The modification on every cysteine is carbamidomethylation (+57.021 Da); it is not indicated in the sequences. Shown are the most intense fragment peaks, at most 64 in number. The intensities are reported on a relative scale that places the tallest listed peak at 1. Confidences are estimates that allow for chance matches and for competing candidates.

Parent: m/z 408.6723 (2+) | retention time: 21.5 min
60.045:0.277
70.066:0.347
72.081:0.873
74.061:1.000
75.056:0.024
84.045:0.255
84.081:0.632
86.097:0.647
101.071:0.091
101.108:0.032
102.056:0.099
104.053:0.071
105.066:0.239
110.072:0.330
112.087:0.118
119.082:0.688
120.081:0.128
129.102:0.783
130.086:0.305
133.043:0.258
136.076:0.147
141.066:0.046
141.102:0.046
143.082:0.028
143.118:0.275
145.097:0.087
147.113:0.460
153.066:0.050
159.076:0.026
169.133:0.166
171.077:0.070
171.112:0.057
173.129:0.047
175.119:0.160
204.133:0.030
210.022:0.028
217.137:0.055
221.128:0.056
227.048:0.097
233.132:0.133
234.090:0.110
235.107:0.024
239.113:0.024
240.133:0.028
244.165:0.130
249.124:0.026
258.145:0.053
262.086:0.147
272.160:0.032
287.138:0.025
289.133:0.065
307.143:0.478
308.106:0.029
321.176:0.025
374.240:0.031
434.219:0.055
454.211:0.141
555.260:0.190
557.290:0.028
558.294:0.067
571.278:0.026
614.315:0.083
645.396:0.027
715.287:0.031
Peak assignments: 147.113 is y1, 307.143 is y2, 454.211 is y3, 555.260 is y4, 715.287 is y5, 262.086 is b2, 129.102 is y1-H2O, 130.086 is y1-NH3, 289.133 is y2-H2O, 74.061 is a1, 234.090 is a2, 84.081 is immonium K-NH3, 101.108 is immonium K, 120.081 is immonium F, 133.043 is immonium C(cam)
Assignment: TCTFCK
Conf.: very high, 99%
Elemental formula: C33H53N9O11S2
Share of listed intensity explained: 43%
Bonds covered: 5 of 5
Organism: Homo sapiens
Measured neutral mass: 815.330 Da

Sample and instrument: The specimen is from Homo sapiens. Sample details: material: cell line; strain: JHOS2. The proteins underwent trypsin digestion. Fragmentation type: HCD.